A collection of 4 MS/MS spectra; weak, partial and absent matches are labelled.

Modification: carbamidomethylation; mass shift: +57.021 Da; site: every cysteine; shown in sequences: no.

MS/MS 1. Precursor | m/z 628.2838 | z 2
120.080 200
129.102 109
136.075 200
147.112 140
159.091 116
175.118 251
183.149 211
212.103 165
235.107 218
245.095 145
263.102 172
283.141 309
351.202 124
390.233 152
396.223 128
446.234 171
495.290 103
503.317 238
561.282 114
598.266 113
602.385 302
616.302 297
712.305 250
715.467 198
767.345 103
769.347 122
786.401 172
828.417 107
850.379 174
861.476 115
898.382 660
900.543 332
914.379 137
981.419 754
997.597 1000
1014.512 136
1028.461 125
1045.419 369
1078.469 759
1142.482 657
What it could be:
- LPM(+15.99)WNMYER 0.75
- LPMW(+15.99)NMYER 0.20
Precursor neutral mass: 1254.553 Da
Assignments (first sequence): 1078.469 is y8-CH4SO; 981.419 is y7-CH4SO; 898.382 is y6; 1142.482 is y8; 1045.419 is y7; 175.118 is y1; 712.305 is y5; 183.149 is a2; 136.075 is Y immonium; 159.091 is W immonium; 598.266 is y4

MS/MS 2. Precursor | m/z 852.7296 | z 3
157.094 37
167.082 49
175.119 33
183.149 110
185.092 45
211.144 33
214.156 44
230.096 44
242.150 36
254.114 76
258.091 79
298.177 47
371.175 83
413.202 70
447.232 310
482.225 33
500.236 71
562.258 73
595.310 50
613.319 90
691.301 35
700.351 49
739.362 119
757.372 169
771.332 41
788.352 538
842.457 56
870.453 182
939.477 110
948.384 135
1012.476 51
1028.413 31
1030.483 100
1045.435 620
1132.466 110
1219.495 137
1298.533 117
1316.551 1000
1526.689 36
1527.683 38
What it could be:
- SPLSDLSGICPLPSSPCPEDASNR 0.75
- something else 0.25
Precursor neutral mass: 2555.167 Da
Assignments: 1316.551 is y12; 1045.435 is y9; 788.352 is y7; 447.232 is y4; 870.453 is b9; 757.372 is b8; 1219.495 is y11; 948.384 is y8; 739.362 is b8-H2O; 1298.533 is y12-H2O; 1132.466 is y10; 183.149 is internal PL-CO; 1030.483 is b10; 613.319 is b6; 371.175 is internal ICP; 258.091 is internal CP; 562.258 is y5; 500.236 is b5; 413.202 is internal PLSD; 842.457 is a9; 1012.476 is b10-H2O; 595.310 is b6-H2O; 700.351 is b7; 167.082 is b2-H2O; 298.177 is b3; 185.092 is b2; 230.096 is internal CP-CO; 771.332 is y7-NH3; 1527.683 is y14+i; 1526.689 is y14; 691.301 is y6; 482.225 is b5-H2O; 175.119 is y1; 211.144 is internal PL; 1028.413 is y9-NH3

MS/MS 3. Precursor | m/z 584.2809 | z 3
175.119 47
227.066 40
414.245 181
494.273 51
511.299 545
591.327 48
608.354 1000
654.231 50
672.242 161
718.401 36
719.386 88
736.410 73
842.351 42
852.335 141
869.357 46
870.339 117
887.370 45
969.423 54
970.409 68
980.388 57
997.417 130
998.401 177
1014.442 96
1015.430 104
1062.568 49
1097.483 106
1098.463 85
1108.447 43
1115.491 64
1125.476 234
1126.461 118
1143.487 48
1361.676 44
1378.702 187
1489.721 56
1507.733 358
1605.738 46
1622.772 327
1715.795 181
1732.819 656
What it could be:
- QDECRPTQQPPPAAR 0.75
- something else 0.25
Precursor neutral mass: 1749.821 Da
Assignments: 608.354 is y6; 511.299 is y5; 1507.733 is y13; 1622.772 is y14; 1125.476 is b9-H2O; 1378.702 is y12; 414.245 is y4; 998.401 is b8-NH3; 672.242 is b5-NH3; 997.417 is b8-H2O; 1126.461 is b9-NH3; 870.339 is b7-NH3; 1015.430 is b8; 719.386 is y7-NH3; 736.410 is y7; 1115.491 is a9; 1489.721 is y13-H2O; 494.273 is y5-NH3; 1062.568 is y10; 1143.487 is b9; 591.327 is y6-NH3; 175.119 is y1; 869.357 is b7-H2O; 1605.738 is y14-NH3; 887.370 is b7; 1361.676 is y12-NH3; 227.066 is b2-NH3

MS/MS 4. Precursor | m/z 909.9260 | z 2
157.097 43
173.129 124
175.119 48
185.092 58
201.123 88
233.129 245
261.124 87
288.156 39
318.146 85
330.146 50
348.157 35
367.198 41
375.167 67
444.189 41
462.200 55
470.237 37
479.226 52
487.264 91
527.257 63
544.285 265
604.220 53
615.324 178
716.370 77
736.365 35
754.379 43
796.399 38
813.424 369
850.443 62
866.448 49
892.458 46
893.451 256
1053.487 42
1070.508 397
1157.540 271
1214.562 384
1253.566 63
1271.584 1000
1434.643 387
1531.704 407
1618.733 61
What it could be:
- SLSPYGGSCPPTAGPSQR 0.75
- something else 0.25
Precursor neutral mass: 1817.837 Da
Assignments: 1271.584 is y13; 1531.704 is y15; 1070.508 is y10; 1434.643 is y14; 1214.562 is y12; 813.424 is y8; 1157.540 is y11; 544.285 is y5; 893.451 is y9-NH3; 233.129 is internal PY-CO; 615.324 is y6; 173.129 is a2; 487.264 is y4; 201.123 is b2; 261.124 is internal PY; 318.146 is internal PYG; 716.370 is y7; 375.167 is internal PYGG; 1253.566 is y13-H2O; 527.257 is y5-NH3; 1618.733 is y16; 185.092 is internal SP; 462.200 is internal PYGGS; 330.146 is internal SPY-H2O; 175.119 is y1; 892.458 is y9-H2O; 157.097 is internal SP-CO; 1053.487 is y10-NH3; 367.198 is b4-H2O; 288.156 is b3; 796.399 is y8-NH3; 470.237 is y4-NH3; 348.157 is internal SPY

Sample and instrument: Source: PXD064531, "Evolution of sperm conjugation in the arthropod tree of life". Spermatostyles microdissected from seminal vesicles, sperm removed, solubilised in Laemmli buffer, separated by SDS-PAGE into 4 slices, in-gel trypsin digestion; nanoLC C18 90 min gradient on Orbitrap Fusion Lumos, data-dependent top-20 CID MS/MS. Conditions of this sample: organism: Cuerna striata; material: spermatostyles (pooled from several males); extract: SDS-PAGE gel slice, in-gel tryptic digest; fraction: gel slice 2. Enzyme used for proteolysis: trypsin. The experiment used Orbitrap Fusion Lumos as its mass spectrometer.